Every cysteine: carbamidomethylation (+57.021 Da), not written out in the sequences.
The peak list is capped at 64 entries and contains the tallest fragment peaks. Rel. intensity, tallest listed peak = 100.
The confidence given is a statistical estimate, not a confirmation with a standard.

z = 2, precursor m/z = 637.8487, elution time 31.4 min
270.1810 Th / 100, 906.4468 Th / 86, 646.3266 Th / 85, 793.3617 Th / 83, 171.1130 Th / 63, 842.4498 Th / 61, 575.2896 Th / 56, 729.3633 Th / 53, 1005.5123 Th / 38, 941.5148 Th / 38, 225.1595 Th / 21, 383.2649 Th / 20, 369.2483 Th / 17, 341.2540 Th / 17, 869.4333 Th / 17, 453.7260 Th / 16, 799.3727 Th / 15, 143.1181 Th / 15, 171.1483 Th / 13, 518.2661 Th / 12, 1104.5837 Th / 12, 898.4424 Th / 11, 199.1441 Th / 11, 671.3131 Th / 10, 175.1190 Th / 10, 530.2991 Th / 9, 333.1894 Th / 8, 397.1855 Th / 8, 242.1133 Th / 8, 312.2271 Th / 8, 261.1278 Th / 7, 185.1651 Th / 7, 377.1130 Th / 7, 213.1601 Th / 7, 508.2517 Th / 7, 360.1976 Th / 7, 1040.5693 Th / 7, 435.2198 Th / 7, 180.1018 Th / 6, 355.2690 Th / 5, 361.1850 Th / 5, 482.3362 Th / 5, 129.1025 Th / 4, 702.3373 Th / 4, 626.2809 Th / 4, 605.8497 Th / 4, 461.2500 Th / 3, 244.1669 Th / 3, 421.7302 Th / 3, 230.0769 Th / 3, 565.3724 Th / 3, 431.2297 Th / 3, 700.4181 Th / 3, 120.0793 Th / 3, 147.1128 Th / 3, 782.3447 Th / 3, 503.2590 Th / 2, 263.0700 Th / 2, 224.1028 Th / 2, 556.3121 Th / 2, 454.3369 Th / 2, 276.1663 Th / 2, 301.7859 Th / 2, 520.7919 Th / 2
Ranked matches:
  VAVVLM(+15.99)AGGQGTR [confident]
Modifications: oxidation on M6 | Mass error: +1.2 ppm | Protein match: UDP-N-acetylglucosamine diphosphorylase (SMACR_12608, A0A8S9A7S6) | Residues: 110-122 | Taxon: Sordaria macrospora
Assigned peaks: 143.1181 a2; 171.1130 b2; 171.1483 internal VV-CO; 175.1190 y1; 185.1651 internal VL-CO; 199.1441 internal VV; 213.1601 internal VL; 261.1278 internal LM(+15.99); 270.1810 b3; 276.1663 y2; 312.2271 internal VVL; 333.1894 y3; 341.2540 a4; 360.1976 internal VLM(+15.99); 369.2483 b4; 383.2649 internal AVVL; 397.1855 y8^2; 421.7302 y9-CH4SO^2; 431.2297 internal VLM(+15.99)A; 453.7260 y9^2; 454.3369 a5; 461.2500 y4; 482.3362 b5; 503.2590 y10^2; 518.2661 y5; 565.3724 b6-CH4SO; 575.2896 y6; 605.8497 precursor-CH4SO^2; 646.3266 y7; 729.3633 y8-CH4SO; 793.3617 y8; 842.4498 y9-CH4SO; 906.4468 y9; 941.5148 y10-CH4SO; 1005.5123 y10; 1104.5837 y11
Looks chimeric with: NDM(+15.99)VQYFGER, 2+, precursor 637.78. Ions: 230.0769 b2; 361.1850 y3; 377.1130 b3; 508.2517 y4; 671.3131 y5; 799.3727 y6; 898.4424 y7

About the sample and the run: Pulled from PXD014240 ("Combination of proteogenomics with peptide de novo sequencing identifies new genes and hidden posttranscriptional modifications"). Sample from Sordaria macrospora. Sample details: strain: R19027 (wild type); genotype: wild type; genome: PRJNA391581; material: mycelium; time: 7 days; medium: BMM liquid medium; method: trypsin digestion, pH 8. The protein sample was treated with trypsin for digestion.